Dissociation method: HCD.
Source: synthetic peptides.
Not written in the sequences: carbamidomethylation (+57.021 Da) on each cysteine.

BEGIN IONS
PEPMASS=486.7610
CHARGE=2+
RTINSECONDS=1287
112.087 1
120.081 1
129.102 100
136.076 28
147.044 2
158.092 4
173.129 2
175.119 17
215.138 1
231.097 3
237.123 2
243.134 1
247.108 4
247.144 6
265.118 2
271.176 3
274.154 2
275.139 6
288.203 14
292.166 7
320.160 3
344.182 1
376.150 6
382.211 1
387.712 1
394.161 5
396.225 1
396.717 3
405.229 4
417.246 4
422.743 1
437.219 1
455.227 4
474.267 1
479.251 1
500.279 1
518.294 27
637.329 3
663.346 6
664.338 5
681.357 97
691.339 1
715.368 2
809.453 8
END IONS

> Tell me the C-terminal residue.
Arginine, written R.

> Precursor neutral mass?
971.507 Da; that is (m/z − 1.00728) times 2.

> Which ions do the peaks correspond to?
175.119 y1 +R | 288.203 y2 +I | 417.246 y3 +E | 518.294 y4 +T | 681.357 y5 +Y | 809.453 y6 +K | 405.229 y6^2 | 292.166 b2 +YK | 455.227 b3 +Y | 158.092 y1-NH3 | 271.176 y2-NH3 | 500.279 y4-H2O | 663.346 y5-H2O | 396.225 y6-H2O^2 | 396.717 y6-NH3^2 | 274.154 b2-H2O | 275.139 b2-NH3 | 437.219 b3-H2O | 215.138 int. EI-CO | 231.097 int. TE | 237.123 int. YT-CO | 243.134 int. EI | 247.108 int. YT-H2O | 265.118 int. YT | 344.182 int. TEI | 376.150 int. YTE-H2O | 394.161 int. YTE | 112.087 immonium R-NH3 | 136.076 immonium Y

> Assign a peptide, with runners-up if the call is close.
YKYTEIR (0.99)

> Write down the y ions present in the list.
y1, y2, y3, y4, y5 and y6.